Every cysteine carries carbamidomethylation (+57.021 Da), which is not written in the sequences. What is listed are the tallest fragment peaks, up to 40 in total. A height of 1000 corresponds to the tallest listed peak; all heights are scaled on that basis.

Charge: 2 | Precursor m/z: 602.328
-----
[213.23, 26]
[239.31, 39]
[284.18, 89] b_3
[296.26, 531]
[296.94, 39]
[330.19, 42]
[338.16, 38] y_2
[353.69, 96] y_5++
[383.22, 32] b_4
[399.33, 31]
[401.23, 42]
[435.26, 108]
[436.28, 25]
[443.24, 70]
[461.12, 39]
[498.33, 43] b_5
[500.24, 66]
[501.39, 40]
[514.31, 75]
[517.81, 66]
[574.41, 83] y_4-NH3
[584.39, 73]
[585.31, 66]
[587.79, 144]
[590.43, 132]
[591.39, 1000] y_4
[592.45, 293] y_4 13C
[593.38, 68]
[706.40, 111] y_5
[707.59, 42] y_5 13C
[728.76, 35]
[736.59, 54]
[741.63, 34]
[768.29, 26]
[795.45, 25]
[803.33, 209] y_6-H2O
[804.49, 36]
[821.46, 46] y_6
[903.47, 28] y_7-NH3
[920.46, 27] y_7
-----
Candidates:
  VAIVDDPRYR, very strong, 99%
PTMs: none
Calculated mass: 1202.6408 Da
Share of listed intensity explained: 53%
Bonds covered: 5 of 9
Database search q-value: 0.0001
Neutral mass: 1202.641 Da

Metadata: Proteolysis: trypsin. Fragment m/z values are accurate only to about 0.5.